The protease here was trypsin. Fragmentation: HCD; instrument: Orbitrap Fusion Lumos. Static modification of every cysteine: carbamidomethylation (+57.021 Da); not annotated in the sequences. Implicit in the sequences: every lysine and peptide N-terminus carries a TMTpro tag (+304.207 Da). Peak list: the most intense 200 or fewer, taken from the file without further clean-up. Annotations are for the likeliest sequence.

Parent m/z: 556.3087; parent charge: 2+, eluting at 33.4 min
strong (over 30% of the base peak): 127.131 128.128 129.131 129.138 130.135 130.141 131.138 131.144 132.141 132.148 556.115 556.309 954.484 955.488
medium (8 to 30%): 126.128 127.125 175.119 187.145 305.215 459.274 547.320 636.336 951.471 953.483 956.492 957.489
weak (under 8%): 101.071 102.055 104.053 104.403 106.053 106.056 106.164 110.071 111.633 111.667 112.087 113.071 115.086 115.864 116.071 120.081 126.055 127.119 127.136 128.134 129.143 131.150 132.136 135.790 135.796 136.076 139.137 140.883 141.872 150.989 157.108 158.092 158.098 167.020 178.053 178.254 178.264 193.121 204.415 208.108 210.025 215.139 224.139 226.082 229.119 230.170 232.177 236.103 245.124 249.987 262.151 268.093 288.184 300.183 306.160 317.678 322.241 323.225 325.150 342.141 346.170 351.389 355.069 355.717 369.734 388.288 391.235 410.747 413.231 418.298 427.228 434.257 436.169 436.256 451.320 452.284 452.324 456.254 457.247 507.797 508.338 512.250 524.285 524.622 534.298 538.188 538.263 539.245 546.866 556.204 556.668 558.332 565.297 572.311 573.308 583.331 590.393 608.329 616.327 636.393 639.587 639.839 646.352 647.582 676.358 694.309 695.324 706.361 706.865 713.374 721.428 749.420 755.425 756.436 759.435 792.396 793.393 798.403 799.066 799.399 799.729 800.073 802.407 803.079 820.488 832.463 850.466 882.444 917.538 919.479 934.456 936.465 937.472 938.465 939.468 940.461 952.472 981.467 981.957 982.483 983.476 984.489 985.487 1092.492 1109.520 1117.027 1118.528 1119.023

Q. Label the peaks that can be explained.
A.
y1: 175.119
y2: 262.151
y5: 547.320
y6: 676.358
b1: 436.256
b2: 565.297
b3: 636.336
b4: 749.420
b5: 850.466
y1-H2O: 157.108
y1-NH3: 158.092
y2-NH3: 245.124
y3-NH3: 346.170
b5-H2O: 832.463
a4: 721.428
precursor++: 556.309
immonium E: 102.055
immonium M: 104.053
immonium R-NH3: 112.087
cleaved tag: 305.215
reporter: 126.128
reporter: 127.119
reporter: 127.125
reporter: 127.131
reporter: 127.136
reporter: 128.128
reporter: 128.134
reporter: 129.131
reporter: 129.138
reporter: 129.143
reporter: 130.135
reporter: 130.141
reporter: 131.138
reporter: 131.144
reporter: 131.150
reporter: 132.136
reporter: 132.141
reporter: 132.148

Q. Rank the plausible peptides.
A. MEALTSR
ID confidence: 0.98

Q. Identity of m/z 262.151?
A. You are looking at y2 at m/z 262.151, which corresponds to the last 2 residues (SR), charge 1+.

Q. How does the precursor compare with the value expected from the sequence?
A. The calculated m/z is 556.3087, so the error is +0.1 ppm.

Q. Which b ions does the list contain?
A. b1, b2, b3, b4 and b5.